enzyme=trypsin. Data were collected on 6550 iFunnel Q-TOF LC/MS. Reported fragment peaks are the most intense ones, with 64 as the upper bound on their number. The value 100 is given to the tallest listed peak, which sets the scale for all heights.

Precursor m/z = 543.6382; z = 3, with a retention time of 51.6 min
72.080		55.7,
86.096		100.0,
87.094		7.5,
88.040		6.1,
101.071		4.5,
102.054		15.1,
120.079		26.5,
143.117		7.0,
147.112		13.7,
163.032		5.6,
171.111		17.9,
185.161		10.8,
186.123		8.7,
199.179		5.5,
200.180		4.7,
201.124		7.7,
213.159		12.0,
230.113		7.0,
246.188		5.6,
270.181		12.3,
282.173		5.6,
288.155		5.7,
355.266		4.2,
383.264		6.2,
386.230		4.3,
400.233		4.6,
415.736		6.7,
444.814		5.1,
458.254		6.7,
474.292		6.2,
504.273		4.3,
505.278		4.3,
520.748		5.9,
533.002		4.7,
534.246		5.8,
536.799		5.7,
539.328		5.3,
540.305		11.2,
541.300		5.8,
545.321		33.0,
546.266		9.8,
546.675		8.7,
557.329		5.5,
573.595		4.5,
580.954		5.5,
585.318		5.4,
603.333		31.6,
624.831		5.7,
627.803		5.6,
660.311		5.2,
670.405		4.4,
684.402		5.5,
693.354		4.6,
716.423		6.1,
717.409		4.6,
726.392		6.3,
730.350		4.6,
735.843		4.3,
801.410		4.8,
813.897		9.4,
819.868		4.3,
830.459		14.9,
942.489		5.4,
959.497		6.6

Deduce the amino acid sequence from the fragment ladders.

A neutral mass of 1627.893 Da follows from the precursor at m/z 543.6382 with charge 3+.

y ions in order from the C-terminus, measured from water plus a proton (19.018):
y1 147.112: +128.094 = K
y? 474.292: +327.180 = a gap (residues unknown)
y? 603.333: +129.041 = E
y? 716.423: +113.090 = L/I
y? 830.459: +114.036 = N
y? 959.497: +129.038 = E
Gap between the last y ion and the whole peptide (MH+): 669.40 = a gap (residues unknown)

b ladder, read from the N-terminal end, beginning with a proton (1.007):
b2 171.111: +170.104 = a mass that would fit A + V, or G + L/I
b3 270.181: +99.070 = V
b4 383.264: +113.083 = L/I
b6 557.329: +174.065 = a mass that would fit A + C, or S + S
b7 670.405: +113.076 = L/I

These steps get as far as <170.104>VL<174.065>LENLE<327.180>K, leaving the gaps open. Read L as L or I.

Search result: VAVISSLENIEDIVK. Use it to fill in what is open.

Gap 170.104 -> VA (170.106)
Gap 174.065 -> SS (174.064)
Gap 327.180 -> DIV (327.179)
Its calculated mass is 1627.903 Da, and the precursor gives 1627.893.

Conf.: secure
Matched peaks: imm. V at 72.080; imm. L/I at 86.096; imm. D at 88.040; imm. E at 102.054; a2 at 143.117; y1 at 147.112; b2 at 171.111; int(IS) at 201.124; int(VI) at 213.159; b3 at 270.181; int(ISS) at 288.155; b4 at 383.264; y7(2+) at 415.736; y4 at 474.292; y9(2+) at 536.799; b6 at 557.329; y5-H2O at 585.318; y5 at 603.333; b7 at 670.405; y6 at 716.423; y7 at 830.459; y8-NH3 at 942.489; y8 at 959.497